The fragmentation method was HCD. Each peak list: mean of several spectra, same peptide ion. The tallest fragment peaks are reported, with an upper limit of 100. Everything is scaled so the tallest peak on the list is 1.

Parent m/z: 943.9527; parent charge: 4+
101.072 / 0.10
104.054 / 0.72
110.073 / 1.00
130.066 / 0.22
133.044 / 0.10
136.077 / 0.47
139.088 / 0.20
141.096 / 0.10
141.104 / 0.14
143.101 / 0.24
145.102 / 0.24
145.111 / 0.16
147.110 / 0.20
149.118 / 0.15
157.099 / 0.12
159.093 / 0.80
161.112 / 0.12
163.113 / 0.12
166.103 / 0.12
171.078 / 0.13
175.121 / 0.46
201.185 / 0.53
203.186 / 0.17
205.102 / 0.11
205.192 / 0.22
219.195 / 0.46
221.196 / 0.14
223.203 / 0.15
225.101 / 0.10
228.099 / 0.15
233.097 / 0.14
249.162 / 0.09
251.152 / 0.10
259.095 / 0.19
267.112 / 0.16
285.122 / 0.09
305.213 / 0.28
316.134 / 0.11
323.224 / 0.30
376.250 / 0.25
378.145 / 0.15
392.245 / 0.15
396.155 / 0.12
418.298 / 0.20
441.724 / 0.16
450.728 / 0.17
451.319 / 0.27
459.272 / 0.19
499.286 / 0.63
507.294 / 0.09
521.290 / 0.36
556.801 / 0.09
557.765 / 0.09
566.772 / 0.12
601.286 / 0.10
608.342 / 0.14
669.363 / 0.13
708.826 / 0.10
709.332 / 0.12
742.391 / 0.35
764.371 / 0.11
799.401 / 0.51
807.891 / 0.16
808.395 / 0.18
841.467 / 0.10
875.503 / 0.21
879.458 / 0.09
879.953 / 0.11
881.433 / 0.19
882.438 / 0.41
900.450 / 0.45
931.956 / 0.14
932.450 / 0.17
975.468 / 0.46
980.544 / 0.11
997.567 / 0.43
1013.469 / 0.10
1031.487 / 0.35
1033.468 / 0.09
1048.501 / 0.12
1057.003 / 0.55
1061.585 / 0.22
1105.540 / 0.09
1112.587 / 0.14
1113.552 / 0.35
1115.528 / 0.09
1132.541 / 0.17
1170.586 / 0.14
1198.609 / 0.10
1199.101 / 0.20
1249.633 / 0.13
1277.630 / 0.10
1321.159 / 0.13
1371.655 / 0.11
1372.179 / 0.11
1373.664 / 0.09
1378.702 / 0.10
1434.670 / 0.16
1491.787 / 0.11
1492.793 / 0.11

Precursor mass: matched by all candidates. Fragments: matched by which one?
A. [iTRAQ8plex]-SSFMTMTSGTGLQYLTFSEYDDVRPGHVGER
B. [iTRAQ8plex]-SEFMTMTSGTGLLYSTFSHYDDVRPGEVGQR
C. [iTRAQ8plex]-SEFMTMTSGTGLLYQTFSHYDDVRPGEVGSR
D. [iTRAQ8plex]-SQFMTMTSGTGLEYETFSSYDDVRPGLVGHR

Select B ([iTRAQ8plex]-SEFMTMTSGTGLLYSTFSHYDDVRPGEVGQR). Ion types: b and y; matched: 4 for A, 26 for B, 15 for C and 7 for D.

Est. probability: 99%
Ion assignments:
y(1) 175.121
y(4) 459.272
y(7) 742.391
y(9) 997.567
y(9) 2+ 499.286
y(10) 1112.587
y(10) 2+ 556.801
y(13) 2+ 764.371
y(14) 2+ 807.891
y(15) 2+ 881.433
y(16) 2+ 931.956
y(17) 2+ 975.468
y(18) 2+ 1057.003
y(19) 2+ 1113.552
y(21) 2+ 1198.609
y(23) 2+ 1277.630
y(24) 2+ 1321.159
y(25) 2+ 1371.655
b(1) 392.245
b(2) 521.290
b(4) 799.401
b(5) 900.450
b(6) 1031.487
b(7) 1132.541
b(11) 1434.670
b(27) 3+ 1105.540
y(9)-NH3 980.544
y(12)-NH3 1373.664
y(18)-NH3 2+ 1048.501
b(5)-H2O 882.438
b(6)-H2O 1013.469
internal VG 157.099
internal MT-CO 205.102
internal SH 225.101
internal MT 233.097
Imm-Q 101.072
Imm-M 104.054
Imm-H 110.073
Imm-Y 136.077
intact tag 305.213
y(14) 2+ iso1 808.395
y(16) 2+ iso1 932.450
y(21) 2+ iso1 1199.101
y(25) 2+ iso1 1372.179